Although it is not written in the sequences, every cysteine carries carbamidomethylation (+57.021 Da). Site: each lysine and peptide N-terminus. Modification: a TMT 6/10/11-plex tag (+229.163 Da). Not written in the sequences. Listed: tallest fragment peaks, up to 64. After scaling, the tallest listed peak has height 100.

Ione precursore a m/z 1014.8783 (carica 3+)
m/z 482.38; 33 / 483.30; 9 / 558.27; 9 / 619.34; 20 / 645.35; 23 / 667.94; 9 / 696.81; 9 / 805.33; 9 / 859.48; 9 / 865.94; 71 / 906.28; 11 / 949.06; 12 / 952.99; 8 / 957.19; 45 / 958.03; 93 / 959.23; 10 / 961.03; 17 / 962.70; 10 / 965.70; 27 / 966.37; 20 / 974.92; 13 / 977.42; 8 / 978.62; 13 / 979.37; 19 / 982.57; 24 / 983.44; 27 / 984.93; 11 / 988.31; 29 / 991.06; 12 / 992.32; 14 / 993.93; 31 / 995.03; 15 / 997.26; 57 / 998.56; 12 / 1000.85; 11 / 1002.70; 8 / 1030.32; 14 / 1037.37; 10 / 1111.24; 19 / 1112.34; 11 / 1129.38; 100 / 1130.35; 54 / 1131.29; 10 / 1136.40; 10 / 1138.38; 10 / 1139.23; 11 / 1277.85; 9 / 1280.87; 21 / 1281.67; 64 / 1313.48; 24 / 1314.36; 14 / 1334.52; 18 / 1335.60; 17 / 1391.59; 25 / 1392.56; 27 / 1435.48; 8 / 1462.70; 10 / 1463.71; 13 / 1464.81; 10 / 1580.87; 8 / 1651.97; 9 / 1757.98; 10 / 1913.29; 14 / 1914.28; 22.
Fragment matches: 482.38 -> y4, 483.30 -> y4+i, 558.27 -> b3, 619.34 -> y5, 645.35 -> b4, 667.94 -> y12^2, 805.33 -> y7, 865.94 -> y17^2, 906.28 -> y8, 952.99 -> b18^2, 957.19 -> y19^2, 1030.32 -> b8, 1037.37 -> y9, 1129.38 -> b9, 1130.35 -> b9+i, 1138.38 -> y10, 1313.48 -> b11, 1314.36 -> b11+i, 1334.52 -> y12, 1335.60 -> y12+i, 1391.59 -> y13, 1392.56 -> b12-18, 1462.70 -> y14, 1580.87 -> b14, 1651.97 -> b15
Peptide candidates:
1. TVQSPNSSVPSPGLAGPVTMTSVHPPIR (very strong)
Formula: C130[13C]4H221N36[15N]O41S | Error: -1.3 ppm | Bonds covered: 14 of 27 | From protein: Transcription intermediary factor 1-alpha (TRIM24, O15164) | Taxon: Homo sapiens

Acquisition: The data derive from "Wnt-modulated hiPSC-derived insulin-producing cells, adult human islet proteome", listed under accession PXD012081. The sample was obtained from Homo sapiens. Enzymatic digestion was performed using trypsin. The instrument in this experiment was Orbitrap Fusion; ions were fragmented by CID. Fragments were measured at unit resolution, so match them within 0.5 m/z.